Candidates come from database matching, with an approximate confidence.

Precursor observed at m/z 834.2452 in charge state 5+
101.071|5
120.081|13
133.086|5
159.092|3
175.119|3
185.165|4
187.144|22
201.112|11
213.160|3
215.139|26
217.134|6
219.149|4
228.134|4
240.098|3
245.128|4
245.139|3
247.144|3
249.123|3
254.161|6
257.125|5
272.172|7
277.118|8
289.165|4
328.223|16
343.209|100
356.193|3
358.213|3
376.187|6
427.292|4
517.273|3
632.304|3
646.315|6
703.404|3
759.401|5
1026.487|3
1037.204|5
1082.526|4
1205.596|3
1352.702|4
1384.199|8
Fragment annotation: Q immonium at 101.071, F immonium at 120.081, W immonium at 159.092, LV-CO internal at 185.165, a2 at 187.144, LV internal at 213.160, b2 at 215.139, PF-CO internal at 217.134, VF-CO internal at 219.149, VQ internal at 228.134, PF internal at 245.128, VF internal at 247.144, FE-CO internal at 249.123, PR internal at 254.161, QQ internal at 257.125, FE internal at 277.118, b3 at 328.223, y3 at 343.209, VQQ internal at 356.193, PFL internal at 358.213, VFE internal at 376.187, b4 at 427.292, b6 at 703.404, y25 3+ at 1037.204
Interpretation: TLLVFEVQQPFLFVLWDQQHKFPVFM(+15.99)GRVYDPRA
Probability: 0.60
Also possible: none close
Observed mass: 4166.190 Da

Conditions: The sample is from Homo sapiens. Sample conditions: material: plasma; extract: strong anion exchange eluate, 0.4 M NaCl, chondroitinase ABC; method: Q Exactive, HCD. Fragmentation by HCD.